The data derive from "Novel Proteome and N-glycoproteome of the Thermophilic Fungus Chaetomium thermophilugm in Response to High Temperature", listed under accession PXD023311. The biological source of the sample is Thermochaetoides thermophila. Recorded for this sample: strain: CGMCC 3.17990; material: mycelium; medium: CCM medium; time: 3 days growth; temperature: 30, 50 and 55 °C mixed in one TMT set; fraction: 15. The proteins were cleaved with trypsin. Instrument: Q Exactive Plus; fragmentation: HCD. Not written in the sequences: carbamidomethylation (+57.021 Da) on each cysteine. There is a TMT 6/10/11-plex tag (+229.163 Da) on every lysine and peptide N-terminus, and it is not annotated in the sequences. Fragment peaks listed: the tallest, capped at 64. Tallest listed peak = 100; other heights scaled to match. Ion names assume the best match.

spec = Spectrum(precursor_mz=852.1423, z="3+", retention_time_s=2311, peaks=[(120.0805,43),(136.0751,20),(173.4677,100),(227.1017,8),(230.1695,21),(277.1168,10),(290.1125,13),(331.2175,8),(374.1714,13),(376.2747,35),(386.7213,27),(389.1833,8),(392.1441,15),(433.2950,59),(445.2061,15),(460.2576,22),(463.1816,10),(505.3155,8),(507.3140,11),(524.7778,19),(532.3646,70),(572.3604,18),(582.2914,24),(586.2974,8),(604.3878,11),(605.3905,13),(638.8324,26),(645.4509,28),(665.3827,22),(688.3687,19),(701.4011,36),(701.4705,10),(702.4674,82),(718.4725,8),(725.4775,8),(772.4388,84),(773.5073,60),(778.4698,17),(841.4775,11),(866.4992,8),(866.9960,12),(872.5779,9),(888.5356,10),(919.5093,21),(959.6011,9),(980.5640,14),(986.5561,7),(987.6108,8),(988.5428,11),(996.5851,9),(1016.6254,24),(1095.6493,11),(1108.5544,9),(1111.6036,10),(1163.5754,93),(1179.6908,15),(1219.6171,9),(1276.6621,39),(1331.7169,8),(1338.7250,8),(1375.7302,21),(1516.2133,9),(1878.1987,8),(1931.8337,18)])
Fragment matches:
immonium F	120.0805
immonium Y	136.0751
intact tag	230.1695
internal FE	277.1168
b1	331.2175
y1	376.2747
internal FED	392.1441
y2	433.2950
internal AFED	463.1816
y3	532.3646
b4	572.3604
y4	645.4509
b5	701.4011
y5	702.4674
b6	772.4388
y6	773.5073
y7	872.5779
b7	919.5093
y8	959.6011
y9	1016.6254
b9	1163.5754
y10	1179.6908
b10	1276.6621
b11	1375.7302
Plausible peptides:
* TAAVEAFEDIVYGSVAGIVGK: 0.99
Elemental formula: C111[13C]8H190N24[15N]2O35; Calculated mass: 2553.4096 Da; Precursor error: -1.8 ppm; Cleavages seen: 17 of 20; Measured neutral mass: 2553.405 Da